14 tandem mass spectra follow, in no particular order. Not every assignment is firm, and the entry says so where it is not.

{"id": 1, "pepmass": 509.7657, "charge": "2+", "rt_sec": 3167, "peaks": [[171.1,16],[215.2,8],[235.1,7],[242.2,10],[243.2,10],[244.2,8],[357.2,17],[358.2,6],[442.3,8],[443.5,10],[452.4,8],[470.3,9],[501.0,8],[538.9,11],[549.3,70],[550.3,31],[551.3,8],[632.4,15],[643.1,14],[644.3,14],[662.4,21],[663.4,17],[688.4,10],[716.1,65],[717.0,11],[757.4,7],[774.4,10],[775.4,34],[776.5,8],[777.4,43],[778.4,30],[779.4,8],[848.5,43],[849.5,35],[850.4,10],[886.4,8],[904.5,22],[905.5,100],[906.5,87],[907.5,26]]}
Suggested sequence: LGADLPSSMK (99%)
Bonds covered: 5 of 9 | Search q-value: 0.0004 | Termini: one end was not made by the enzyme
Peak assignments:
| m/z | ion |
|---|---|
| 549.3 | y5 |
| 662.4 | y6 |
| 777.4 | y7 |
| 848.5 | y8 |
| 905.5 | y9 |
| 171.1 | b2 |
| 242.2 | b3 |
| 357.2 | b4 |
| 470.3 | b5 |
| 442.3 | a5 |
| 452.4 | y4 or b5-H2O |
| 501.0 | prec-H2O++ |
| 550.3 | y5 iso1 |

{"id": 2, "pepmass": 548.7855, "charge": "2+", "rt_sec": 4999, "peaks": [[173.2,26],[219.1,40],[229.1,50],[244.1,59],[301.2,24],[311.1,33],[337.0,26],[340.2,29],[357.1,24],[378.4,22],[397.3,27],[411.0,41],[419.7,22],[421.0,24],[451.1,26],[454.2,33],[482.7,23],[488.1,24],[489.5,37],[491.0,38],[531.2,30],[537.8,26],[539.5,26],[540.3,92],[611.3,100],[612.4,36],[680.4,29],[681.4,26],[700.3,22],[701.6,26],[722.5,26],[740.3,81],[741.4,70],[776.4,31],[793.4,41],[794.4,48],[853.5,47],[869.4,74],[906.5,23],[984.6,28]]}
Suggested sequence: ENIESLAHAL (98%)
Bonds covered: 3 of 9 | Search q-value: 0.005 | Termini: one end was not made by the enzyme
Peak assignments:
| m/z | ion |
|---|---|
| 611.3 | y6 |
| 740.3 | y7 |
| 853.5 | y8 |
| 244.1 | b2 |
| 357.1 | b3 |
| 340.2 | y3 or b3-NH3 |
| 612.4 | y6 iso1 |

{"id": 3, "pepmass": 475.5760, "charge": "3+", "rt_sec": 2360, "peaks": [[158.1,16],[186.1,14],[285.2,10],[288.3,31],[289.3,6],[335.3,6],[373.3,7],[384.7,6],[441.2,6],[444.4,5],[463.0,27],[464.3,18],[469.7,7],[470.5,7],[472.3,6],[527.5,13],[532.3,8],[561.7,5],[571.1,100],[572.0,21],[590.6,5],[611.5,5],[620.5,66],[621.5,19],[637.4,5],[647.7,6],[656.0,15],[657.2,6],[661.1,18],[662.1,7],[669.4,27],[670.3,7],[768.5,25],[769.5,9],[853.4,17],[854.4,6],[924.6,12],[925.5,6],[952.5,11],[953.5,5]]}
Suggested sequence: NAVSEGVVHEDLR (99%)
Bonds covered: 9 of 12 | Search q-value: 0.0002 | Termini: one end was not made by the enzyme
Peak assignments:
| m/z | ion |
|---|---|
| 288.3 | y2 |
| 532.3 | y4 |
| 669.4 | y5 |
| 335.3 | y5++ |
| 768.5 | y6 |
| 384.7 | y6++ |
| 924.6 | y8 |
| 463.0 | y8++ |
| 527.5 | y9++ |
| 571.1 | y10++ |
| 620.5 | y11++ |
| 656.0 | y12++ |
| 186.1 | b2 |
| 285.2 | b3 |
| 611.5 | y11-H2O++ |
| 158.1 | a2 or y1-NH3 |
| 469.7 | prec-H2O+++ |
| 670.3 | y5 iso1 |
| 769.5 | y6 iso1 |
| 925.5 | y8 iso1 |

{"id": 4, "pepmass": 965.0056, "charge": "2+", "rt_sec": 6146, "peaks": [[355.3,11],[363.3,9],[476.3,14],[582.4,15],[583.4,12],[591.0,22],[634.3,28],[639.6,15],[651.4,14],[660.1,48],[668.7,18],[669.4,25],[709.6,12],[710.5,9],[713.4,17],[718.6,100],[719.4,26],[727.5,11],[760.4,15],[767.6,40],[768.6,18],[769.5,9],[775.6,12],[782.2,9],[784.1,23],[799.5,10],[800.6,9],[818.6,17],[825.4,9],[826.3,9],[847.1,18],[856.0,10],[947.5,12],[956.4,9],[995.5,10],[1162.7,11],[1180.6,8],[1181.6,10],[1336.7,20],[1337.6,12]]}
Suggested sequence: VLAAGGLGQGGGGGQSSVLSGIS (90%)
Bonds covered: 8 of 22 | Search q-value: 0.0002 | Termini: one end was not made by the enzyme
Peak assignments:
| m/z | ion |
|---|---|
| 363.3 | y4 |
| 476.3 | y5 |
| 1162.7 | y14 |
| 355.3 | b4 |
| 582.4 | b7 |
| 639.6 | b8 |
| 767.6 | b9 |
| 995.5 | b13 |
| 1180.6 | b15 |
| 1336.7 | b17-H2O |
| 956.4 | prec-H2O++ |
| 768.6 | b9 iso1 |
| 1337.6 | b17-H2O iso1 |

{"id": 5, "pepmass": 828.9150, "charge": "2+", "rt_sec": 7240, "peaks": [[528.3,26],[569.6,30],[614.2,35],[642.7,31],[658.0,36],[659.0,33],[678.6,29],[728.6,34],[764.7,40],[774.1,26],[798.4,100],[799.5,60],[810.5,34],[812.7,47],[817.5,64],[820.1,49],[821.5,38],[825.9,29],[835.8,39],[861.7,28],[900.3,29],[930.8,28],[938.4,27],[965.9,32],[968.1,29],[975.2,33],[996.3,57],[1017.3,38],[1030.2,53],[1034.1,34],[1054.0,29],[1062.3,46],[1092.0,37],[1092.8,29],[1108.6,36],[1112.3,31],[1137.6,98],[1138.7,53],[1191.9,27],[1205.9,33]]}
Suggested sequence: DEQGALLLGHELQSF (40%); else none of these (60%)
Peak assignments:
| m/z | ion |
|---|---|
| 817.5 | y7 |
| 642.7 | y12++ |
| 614.2 | b6 |
| 820.1 | prec-H2O++ |

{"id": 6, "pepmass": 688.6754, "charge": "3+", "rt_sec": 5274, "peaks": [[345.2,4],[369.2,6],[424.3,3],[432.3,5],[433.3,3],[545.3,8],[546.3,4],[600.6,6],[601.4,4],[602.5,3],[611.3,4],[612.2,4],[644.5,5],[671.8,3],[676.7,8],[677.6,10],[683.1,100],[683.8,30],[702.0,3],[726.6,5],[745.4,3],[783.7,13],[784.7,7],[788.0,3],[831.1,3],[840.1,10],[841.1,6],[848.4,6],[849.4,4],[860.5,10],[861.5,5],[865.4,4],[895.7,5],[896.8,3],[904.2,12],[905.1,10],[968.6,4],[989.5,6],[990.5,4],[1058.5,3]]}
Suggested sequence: QEQINTEPLEDTVLSPTK plus a sodium ion in place of a proton (+21.982 Da), site not determined (90%)
Peak assignments:
| m/z | ion |
|---|---|
| 345.2 | y3 |
| 432.3 | y4 |
| 545.3 | y5 |
| 644.5 | y6 |
| 745.4 | y7 |
| 860.5 | y8 |
| 989.5 | y9 |
| 600.6 | y11++ |
| 726.6 | y13++ |
| 783.7 | y14++ |
| 840.1 | y15++ |
| 904.2 | y16++ |
| 968.6 | y17++ |
| 865.4 | b7 |
| 369.2 | b3-NH3 |
| 848.4 | b7-NH3 |
| 1058.5 | b9-NH3 |
| 683.1 | prec-H2O+++ |
| 546.3 | y5 iso1 |
| 849.4 | b7-NH3 iso1 |
| 861.5 | y8 iso1 |
| 990.5 | y9 iso1 |

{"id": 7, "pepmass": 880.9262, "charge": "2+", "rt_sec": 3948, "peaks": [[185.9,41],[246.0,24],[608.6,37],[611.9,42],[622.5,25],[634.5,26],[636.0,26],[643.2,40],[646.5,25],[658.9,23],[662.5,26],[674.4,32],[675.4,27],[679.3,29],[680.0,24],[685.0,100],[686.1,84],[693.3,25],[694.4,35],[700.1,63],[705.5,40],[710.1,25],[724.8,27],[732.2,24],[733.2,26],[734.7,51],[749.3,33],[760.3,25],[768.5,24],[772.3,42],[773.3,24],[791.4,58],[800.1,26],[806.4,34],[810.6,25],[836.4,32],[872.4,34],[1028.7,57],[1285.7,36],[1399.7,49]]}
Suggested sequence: GQVTLYEHNNELVTGS (70%); else none of these (30%)
Peak assignments:
| m/z | ion |
|---|---|
| 185.9 | b2 |
| 662.5 | b6 |
| 791.4 | b7 |
| 1285.7 | b11 |
| 700.1 | b12++ |
| 749.3 | b13++ |
| 800.1 | b14++ |
| 246.0 | y3-H2O |
| 679.3 | y12-H2O++ |
| 634.5 | a6 |
| 872.4 | prec-H2O++ |

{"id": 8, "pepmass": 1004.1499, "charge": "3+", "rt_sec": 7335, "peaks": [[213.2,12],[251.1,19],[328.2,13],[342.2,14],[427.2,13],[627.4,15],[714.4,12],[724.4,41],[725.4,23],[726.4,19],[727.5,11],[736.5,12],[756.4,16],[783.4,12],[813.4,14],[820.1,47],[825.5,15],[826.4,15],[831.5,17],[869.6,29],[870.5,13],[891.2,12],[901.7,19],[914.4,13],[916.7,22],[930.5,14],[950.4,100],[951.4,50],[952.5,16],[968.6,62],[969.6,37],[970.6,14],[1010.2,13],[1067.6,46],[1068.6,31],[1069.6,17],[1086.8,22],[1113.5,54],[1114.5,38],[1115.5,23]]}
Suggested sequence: VLEPSETLVVSSETPTEVYPEPSTSTTM (90%)
Bonds covered: 12 of 27 | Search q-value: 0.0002 | Termini: one end was not made by the enzyme
Peak assignments:
| m/z | ion |
|---|---|
| 251.1 | y2 |
| 724.4 | y7 |
| 950.4 | y9 |
| 1113.5 | y10 |
| 213.2 | b2 |
| 342.2 | b3 |
| 328.2 | b6++ |
| 756.4 | b7 |
| 869.6 | b8 |
| 968.6 | b9 |
| 1067.6 | b10 |
| 736.5 | b14++ |
| 826.4 | b16-H2O++ |
| 891.2 | b17-H2O++ |
| 627.4 | y6 or a6 |
| 725.4 | y7 iso1 |
| 870.5 | b8 iso1 |
| 951.4 | y9 iso1 |
| 969.6 | b9 iso1 |
| 1068.6 | b10 iso1 |
| 1114.5 | y10 iso1 |

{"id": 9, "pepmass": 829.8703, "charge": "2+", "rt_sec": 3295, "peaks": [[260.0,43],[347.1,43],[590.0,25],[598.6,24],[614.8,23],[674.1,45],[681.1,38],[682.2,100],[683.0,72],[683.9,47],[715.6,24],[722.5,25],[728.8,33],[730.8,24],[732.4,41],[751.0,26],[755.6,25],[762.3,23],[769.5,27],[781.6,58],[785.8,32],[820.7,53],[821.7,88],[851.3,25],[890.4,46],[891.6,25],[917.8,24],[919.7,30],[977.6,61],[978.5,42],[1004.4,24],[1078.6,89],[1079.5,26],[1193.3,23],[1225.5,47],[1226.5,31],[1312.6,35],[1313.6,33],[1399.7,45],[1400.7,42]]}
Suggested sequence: MQSSFTSSEQELER (99%)
Bonds covered: 7 of 13 | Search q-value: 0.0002 | Termini: one end was not made by the enzyme
Peak assignments:
| m/z | ion |
|---|---|
| 674.1 | y5 |
| 890.4 | y7 |
| 977.6 | y8 |
| 1078.6 | y9 |
| 1225.5 | y10 |
| 1312.6 | y11 |
| 1399.7 | y12 |
| 260.0 | b2 |
| 347.1 | b3 |
| 682.2 | b6 |
| 769.5 | b7 |
| 755.6 | y13-H2O++ |
| 820.7 | prec-H2O++ |
| 821.7 | prec-NH3++ |
| 891.6 | y7 iso1 |
| 978.5 | y8 iso1 |
| 1079.5 | y9 iso1 |
| 1226.5 | y10 iso1 |
| 1313.6 | y11 iso1 |
| 1400.7 | y12 iso1 |

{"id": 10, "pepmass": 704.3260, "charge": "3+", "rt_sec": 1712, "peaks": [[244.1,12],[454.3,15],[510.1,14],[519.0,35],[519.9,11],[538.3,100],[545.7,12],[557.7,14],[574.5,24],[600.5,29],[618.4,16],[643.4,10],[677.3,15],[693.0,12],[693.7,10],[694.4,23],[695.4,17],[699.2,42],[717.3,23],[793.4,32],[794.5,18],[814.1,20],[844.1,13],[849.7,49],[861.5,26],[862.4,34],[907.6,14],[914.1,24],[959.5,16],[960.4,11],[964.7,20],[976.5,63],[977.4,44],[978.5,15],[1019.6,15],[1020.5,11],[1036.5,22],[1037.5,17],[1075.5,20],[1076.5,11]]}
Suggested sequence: QHVEEAVNEVDNENTQQK (90%)
Bonds covered: 7 of 17 | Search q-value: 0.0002 | Termini: one end was not made by the enzyme
Peak assignments:
| m/z | ion |
|---|---|
| 618.4 | y5 |
| 861.5 | y7 |
| 976.5 | y8 |
| 1075.5 | y9 |
| 538.3 | y9++ |
| 694.4 | b6 |
| 793.4 | b7 |
| 907.6 | b8 |
| 454.3 | b8++ |
| 1036.5 | b9 |
| 519.0 | b9++ |
| 959.5 | y8-NH3 |
| 677.3 | b6-NH3 |
| 794.5 | b7 iso1 |
| 960.4 | y8-NH3 iso1 |
| 977.4 | y8 iso1 |
| 1037.5 | b9 iso1 |
| 1076.5 | y9 iso1 |

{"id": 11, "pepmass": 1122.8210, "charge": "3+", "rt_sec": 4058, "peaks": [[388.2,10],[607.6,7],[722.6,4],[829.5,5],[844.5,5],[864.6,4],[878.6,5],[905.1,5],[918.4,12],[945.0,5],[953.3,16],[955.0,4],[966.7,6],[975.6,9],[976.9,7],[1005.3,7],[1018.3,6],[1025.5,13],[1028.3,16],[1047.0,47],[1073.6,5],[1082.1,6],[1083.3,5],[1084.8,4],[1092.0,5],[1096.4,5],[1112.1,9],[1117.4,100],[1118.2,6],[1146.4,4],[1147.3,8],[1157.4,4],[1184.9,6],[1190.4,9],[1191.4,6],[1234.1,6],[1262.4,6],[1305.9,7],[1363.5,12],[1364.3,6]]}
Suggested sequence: QTGPEEDSGSSEEESDSEEEAETLAQVKPSGK (90%)
Bonds covered: 10 of 31 | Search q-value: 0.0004 | Termini: one end was not made by the enzyme
Peak assignments:
| m/z | ion |
|---|---|
| 388.2 | y4 |
| 1028.3 | y10 |
| 953.3 | y18++ |
| 1082.1 | y20++ |
| 1146.4 | y21++ |
| 1190.4 | y22++ |
| 1305.9 | y25++ |
| 1363.5 | y26++ |
| 844.5 | b8 |
| 1005.3 | b19++ |
| 1096.4 | b21-H2O++ |

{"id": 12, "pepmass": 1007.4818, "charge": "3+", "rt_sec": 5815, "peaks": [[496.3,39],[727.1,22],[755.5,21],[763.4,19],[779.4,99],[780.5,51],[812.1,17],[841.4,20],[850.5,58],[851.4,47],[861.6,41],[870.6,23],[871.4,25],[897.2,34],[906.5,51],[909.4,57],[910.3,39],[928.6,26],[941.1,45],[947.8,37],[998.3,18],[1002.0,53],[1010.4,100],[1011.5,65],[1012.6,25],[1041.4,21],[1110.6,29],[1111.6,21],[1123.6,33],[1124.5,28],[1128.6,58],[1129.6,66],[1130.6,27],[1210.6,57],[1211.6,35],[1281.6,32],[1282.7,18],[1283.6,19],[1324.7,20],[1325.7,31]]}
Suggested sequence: EAFSELNHLSPVQGTEASLC(+57.02)APSVYEGK (90%)
Bonds covered: 12 of 27 | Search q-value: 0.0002 | Termini: one end was not made by the enzyme
Peak assignments:
| m/z | ion |
|---|---|
| 496.3 | y4 |
| 779.4 | y7 |
| 850.5 | y8 |
| 1010.4 | y9 |
| 1123.6 | y10 |
| 1210.6 | y11 |
| 1281.6 | y12 |
| 1041.4 | b9 |
| 1128.6 | b10 |
| 1324.7 | b12 |
| 727.1 | b13++ |
| 755.5 | b14++ |
| 870.6 | b16++ |
| 1110.6 | b10-H2O |
| 763.4 | a7 |
| 780.5 | y7 iso1 |
| 1011.5 | y9 iso1 |
| 1111.6 | b10-H2O iso1 |
| 1124.5 | y10 iso1 |
| 1211.6 | y11 iso1 |
| 1282.7 | y12 iso1 |

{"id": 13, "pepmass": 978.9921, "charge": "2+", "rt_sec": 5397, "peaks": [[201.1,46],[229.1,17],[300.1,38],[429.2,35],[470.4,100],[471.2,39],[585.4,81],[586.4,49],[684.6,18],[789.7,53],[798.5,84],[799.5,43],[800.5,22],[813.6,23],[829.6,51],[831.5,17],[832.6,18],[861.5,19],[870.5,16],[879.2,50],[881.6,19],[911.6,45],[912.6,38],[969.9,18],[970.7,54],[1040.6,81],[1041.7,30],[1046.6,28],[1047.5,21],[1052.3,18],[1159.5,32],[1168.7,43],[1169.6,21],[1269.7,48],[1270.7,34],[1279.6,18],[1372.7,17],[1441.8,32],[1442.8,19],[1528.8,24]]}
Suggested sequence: AEVESGDTQELNVDPLLK (99%)
Bonds covered: 12 of 17 | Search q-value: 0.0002 | Termini: one end was not made by the enzyme
Peak assignments:
| m/z | ion |
|---|---|
| 470.4 | y4 |
| 585.4 | y5 |
| 684.6 | y6 |
| 798.5 | y7 |
| 911.6 | y8 |
| 1040.6 | y9 |
| 1168.7 | y10 |
| 1269.7 | y11 |
| 1441.8 | y13 |
| 1528.8 | y14 |
| 829.6 | y15++ |
| 879.2 | y16++ |
| 201.1 | b2 |
| 300.1 | b3 |
| 429.2 | b4 |
| 1046.6 | b10 |
| 1159.5 | b11 |
| 1372.7 | b13 |
| 969.9 | prec-H2O++ |
| 471.2 | y4 iso1 |
| 799.5 | y7 iso1 |
| 1041.7 | y9 iso1 |
| 1047.5 | b10 iso1 |
| 1169.6 | y10 iso1 |
| 1270.7 | y11 iso1 |
| 1442.8 | y13 iso1 |

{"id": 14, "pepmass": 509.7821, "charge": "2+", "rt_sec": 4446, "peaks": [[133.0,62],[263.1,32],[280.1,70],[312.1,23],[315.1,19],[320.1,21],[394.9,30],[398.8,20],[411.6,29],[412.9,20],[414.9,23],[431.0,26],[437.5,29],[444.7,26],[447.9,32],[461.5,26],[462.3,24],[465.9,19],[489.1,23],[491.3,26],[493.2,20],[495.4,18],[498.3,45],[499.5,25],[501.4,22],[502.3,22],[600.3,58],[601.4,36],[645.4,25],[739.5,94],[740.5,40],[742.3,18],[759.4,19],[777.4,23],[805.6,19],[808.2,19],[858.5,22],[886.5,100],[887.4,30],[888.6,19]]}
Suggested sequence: KLPVDSVFN (95%)
Bonds covered: 3 of 8 | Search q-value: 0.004 | Termini: one end was not made by the enzyme
Peak assignments:
| m/z | ion |
|---|---|
| 133.0 | y1 |
| 280.1 | y2 |
| 777.4 | y7 |
| 739.5 | b7 |
| 886.5 | b8 |
| 263.1 | y2-NH3 |
| 759.4 | y7-H2O |
| 858.5 | a8 |
| 740.5 | b7 iso1 |
| 887.4 | b8 iso1 |

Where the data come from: Material from Homo sapiens was analysed. Conditions of this sample: strain: HEK293 Flp-In T-REx; material: centrosome-nucleus complexes; extract: streptavidin pull-down (BioID). Cleavage enzyme: trypsin. Acquisition details: instrument Orbitrap Fusion, fragmentation CID. Expect fragment mass errors of up to 0.5 m/z.